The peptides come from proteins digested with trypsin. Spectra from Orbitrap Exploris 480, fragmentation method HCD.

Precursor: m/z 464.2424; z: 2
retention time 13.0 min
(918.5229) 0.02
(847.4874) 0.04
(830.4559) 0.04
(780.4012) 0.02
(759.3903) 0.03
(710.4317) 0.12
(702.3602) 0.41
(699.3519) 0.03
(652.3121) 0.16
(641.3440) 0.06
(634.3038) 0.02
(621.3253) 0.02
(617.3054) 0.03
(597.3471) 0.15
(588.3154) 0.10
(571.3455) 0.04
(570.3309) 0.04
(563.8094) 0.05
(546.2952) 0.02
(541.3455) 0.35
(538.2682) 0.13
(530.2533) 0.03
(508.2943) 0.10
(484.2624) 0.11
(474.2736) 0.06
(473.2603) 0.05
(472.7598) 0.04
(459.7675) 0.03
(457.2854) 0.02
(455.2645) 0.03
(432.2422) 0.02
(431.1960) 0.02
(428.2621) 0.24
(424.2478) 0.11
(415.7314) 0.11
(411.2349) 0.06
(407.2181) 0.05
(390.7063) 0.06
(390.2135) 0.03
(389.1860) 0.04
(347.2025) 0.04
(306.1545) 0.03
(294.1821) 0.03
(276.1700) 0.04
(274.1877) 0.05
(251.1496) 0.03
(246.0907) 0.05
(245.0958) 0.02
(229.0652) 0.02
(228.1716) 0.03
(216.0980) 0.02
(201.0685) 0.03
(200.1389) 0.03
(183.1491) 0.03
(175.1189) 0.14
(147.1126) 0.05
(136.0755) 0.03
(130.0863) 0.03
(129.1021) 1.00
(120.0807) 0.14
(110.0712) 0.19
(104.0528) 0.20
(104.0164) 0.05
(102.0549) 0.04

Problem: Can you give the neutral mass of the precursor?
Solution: In daltons, 926.470, from (m/z − 1.00728) × 2.

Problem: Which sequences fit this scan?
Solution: FKNPM[+15.9949]FK (near certain, 99%)

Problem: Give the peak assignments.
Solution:
imm. M: 104.05
imm. F: 120.08
y(1)-H2O: 129.10
y(1)-NH3: 130.09
y(1): 147.11
b(2): 276.17
y(2): 294.18
b(3): 390.21
y(6)++: 390.71
p-CH4SO++: 432.24
y(4)-CH4SO: 474.27
y(4): 538.27
y(5)-CH4SO: 588.32
b(5): 634.30
y(5): 652.31
y(6): 780.40
Probable co-eluting peptide: MNEPAHLIHTAR (3+, m/z 463.91): y(1) 175.12, b(2) 246.09, y(3) 347.20, y(4) 484.26, y(5) 597.35, y(6) 710.43, y(7) 847.49, y(8) 918.52